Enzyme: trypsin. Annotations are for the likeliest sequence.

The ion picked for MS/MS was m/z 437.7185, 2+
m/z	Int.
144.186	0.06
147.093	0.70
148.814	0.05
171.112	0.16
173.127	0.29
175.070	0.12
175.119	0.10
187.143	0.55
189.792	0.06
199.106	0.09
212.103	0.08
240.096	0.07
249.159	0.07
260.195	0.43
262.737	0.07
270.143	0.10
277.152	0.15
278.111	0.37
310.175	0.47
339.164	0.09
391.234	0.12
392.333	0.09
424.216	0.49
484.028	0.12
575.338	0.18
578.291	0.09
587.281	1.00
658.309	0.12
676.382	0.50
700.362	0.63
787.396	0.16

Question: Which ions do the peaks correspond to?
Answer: 310.18 y2 | 424.22 y3 | 587.28 y4 | 700.36 y5 | 787.40 y6 | 175.07 b2 | 270.14 b3-H2O

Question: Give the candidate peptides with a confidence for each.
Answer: SSLYNYK
Match confidence: 0.99

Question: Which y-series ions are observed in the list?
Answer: y2, y3, y4, y5 and y6.

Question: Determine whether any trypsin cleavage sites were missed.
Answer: No.

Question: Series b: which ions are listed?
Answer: b2.

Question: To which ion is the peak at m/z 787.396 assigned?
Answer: Peak m/z 787.396 -> y6: the last 6 residues (SLYNYK), charge 1+.